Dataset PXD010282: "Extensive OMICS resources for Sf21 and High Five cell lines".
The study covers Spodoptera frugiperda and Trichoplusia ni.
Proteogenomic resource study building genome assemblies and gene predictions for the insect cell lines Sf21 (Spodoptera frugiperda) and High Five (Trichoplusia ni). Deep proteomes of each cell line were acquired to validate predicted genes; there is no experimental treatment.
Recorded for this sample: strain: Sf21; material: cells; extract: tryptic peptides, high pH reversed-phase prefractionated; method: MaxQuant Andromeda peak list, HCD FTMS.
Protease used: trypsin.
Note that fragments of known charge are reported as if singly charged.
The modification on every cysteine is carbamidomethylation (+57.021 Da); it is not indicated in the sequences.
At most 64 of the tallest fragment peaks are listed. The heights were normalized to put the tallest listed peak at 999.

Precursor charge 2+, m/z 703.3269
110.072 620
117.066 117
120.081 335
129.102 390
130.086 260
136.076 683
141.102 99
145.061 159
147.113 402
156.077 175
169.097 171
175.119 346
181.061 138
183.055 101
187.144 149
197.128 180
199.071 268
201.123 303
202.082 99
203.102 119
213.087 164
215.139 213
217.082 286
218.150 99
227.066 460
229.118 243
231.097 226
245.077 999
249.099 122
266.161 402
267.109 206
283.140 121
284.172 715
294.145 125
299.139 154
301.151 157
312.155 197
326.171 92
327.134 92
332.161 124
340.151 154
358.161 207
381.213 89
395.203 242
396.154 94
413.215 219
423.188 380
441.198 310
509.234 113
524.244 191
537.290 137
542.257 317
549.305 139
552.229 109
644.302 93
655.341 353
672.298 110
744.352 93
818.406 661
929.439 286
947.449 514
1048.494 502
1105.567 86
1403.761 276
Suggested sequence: EDLTEYLEEHK, 0.99
PTMs: none
Mass error: -1.2 ppm
Intensity explained: 71%
Order not shown by the fragments: E1-D2
Matched peaks: 110.072 -> imm. H; 129.102 -> y1-H2O; 130.086 -> y1-NH3; 136.076 -> imm. Y; 147.113 -> y1; 187.144 -> int LT-CO; 197.128 -> int LT-H2O; 201.123 -> int DL-CO; 203.102 -> int TE-CO; 213.087 -> int TE-H2O; 215.139 -> int LT; 217.082 -> a2; 227.066 -> b2-H2O; 229.118 -> int DL; 231.097 -> int TE; 245.077 -> b2; 249.099 -> int EH-H2O; 266.161 -> y2-H2O; 267.109 -> int EH; 284.172 -> y2; 340.151 -> b3-H2O; 358.161 -> b3; 395.203 -> y3-H2O; 396.154 -> int EEH; 413.215 -> y3; 441.198 -> b4-H2O; 509.234 -> int LEEH; 524.244 -> y4-H2O; 542.257 -> y4; 655.341 -> y5; 818.406 -> y6; 929.439 -> y7-H2O; 947.449 -> y7; 1048.494 -> y8